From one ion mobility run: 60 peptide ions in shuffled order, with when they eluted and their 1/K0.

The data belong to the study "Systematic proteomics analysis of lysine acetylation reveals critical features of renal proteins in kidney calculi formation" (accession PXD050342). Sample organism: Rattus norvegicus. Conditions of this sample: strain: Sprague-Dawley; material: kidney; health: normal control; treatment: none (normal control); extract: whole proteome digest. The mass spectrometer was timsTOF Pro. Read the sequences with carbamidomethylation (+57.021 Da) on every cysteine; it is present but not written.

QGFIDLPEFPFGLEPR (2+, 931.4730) RT 82.7 min; 1/K0 = 1.146
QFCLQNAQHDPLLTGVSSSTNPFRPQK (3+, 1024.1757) RT 61.0 min; 1/K0 = 1.241
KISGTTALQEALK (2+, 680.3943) RT 34.2 min; 1/K0 = 1.040
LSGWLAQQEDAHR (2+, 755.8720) RT 30.9 min; 1/K0 = 1.053
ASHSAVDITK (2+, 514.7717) RT 8.7 min; 1/K0 = 0.904
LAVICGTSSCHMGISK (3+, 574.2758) RT 33.2 min; 1/K0 = 0.874
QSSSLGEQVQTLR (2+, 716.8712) RT 29.4 min; 1/K0 = 1.010
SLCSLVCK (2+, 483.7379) RT 29.8 min; 1/K0 = 0.830
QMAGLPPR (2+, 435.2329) RT 21.3 min; 1/K0 = 0.836
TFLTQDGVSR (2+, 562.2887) RT 28.9 min; 1/K0 = 0.890
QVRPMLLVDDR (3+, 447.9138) RT 39.0 min; 1/K0 = 0.783
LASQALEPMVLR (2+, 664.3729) RT 55.7 min; 1/K0 = 0.994
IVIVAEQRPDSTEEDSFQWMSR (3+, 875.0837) RT 62.5 min; 1/K0 = 1.007
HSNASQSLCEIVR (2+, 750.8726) RT 26.3 min; 1/K0 = 1.031
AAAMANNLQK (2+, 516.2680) RT 11.0 min; 1/K0 = 0.869
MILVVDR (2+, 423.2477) RT 39.5 min; 1/K0 = 0.804
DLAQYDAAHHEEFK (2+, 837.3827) RT 22.2 min; 1/K0 = 1.096
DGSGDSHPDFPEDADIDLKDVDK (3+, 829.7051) RT 49.8 min; 1/K0 = 0.979
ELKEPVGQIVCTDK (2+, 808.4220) RT 31.1 min; 1/K0 = 1.063
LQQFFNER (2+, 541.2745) RT 34.0 min; 1/K0 = 0.890
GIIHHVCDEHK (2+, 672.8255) RT 6.6 min; 1/K0 = 0.980
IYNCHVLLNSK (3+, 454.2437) RT 24.6 min; 1/K0 = 0.829
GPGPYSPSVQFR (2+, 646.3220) RT 38.0 min; 1/K0 = 0.947
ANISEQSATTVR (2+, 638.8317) RT 13.6 min; 1/K0 = 0.954
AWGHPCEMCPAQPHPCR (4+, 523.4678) RT 19.8 min; 1/K0 = 0.885
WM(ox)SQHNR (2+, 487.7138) RT 7.2 min; 1/K0 = 0.825
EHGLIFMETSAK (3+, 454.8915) RT 41.5 min; 1/K0 = 0.767
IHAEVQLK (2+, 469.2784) RT 15.1 min; 1/K0 = 0.864
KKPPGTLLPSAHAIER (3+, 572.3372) RT 20.2 min; 1/K0 = 0.928
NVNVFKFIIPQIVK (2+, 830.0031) RT 79.8 min; 1/K0 = 1.139
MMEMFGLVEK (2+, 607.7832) RT 68.3 min; 1/K0 = 0.938
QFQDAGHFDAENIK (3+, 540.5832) RT 30.2 min; 1/K0 = 0.872
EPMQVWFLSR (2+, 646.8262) RT 74.4 min; 1/K0 = 0.946
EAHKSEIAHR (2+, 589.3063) RT 4.3 min; 1/K0 = 0.905
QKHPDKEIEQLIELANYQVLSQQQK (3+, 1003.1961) RT 74.3 min; 1/K0 = 1.052
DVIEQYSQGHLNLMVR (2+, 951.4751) RT 60.5 min; 1/K0 = 1.176
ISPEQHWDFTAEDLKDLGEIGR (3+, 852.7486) RT 71.4 min; 1/K0 = 1.076
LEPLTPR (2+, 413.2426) RT 23.3 min; 1/K0 = 0.782
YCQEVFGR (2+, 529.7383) RT 23.2 min; 1/K0 = 0.887
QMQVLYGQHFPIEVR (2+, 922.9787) RT 60.3 min; 1/K0 = 1.213
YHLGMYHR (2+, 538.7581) RT 14.5 min; 1/K0 = 0.891
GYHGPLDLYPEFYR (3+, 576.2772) RT 65.2 min; 1/K0 = 0.855
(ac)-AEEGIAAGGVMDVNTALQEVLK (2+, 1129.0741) RT 84.6 min; 1/K0 = 1.357
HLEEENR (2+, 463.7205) RT 6.3 min; 1/K0 = 0.827
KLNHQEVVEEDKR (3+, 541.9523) RT 6.6 min; 1/K0 = 0.835
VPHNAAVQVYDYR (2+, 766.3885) RT 26.1 min; 1/K0 = 1.040
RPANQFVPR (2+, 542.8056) RT 12.9 min; 1/K0 = 0.893
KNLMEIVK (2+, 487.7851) RT 28.6 min; 1/K0 = 0.890
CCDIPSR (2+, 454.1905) RT 9.9 min; 1/K0 = 0.873
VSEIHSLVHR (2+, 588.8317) RT 13.8 min; 1/K0 = 0.944
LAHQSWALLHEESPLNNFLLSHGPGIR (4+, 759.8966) RT 73.8 min; 1/K0 = 1.041
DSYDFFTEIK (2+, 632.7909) RT 68.7 min; 1/K0 = 0.958
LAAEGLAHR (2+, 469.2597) RT 11.7 min; 1/K0 = 0.866
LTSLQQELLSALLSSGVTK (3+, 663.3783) RT 83.7 min; 1/K0 = 0.962
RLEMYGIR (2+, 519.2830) RT 28.1 min; 1/K0 = 0.897
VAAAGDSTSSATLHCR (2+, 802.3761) RT 9.5 min; 1/K0 = 1.147
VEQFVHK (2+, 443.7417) RT 9.3 min; 1/K0 = 0.805
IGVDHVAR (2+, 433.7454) RT 9.7 min; 1/K0 = 0.822
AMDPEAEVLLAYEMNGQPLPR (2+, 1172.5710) RT 79.3 min; 1/K0 = 1.309
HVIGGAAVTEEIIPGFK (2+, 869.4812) RT 62.0 min; 1/K0 = 1.128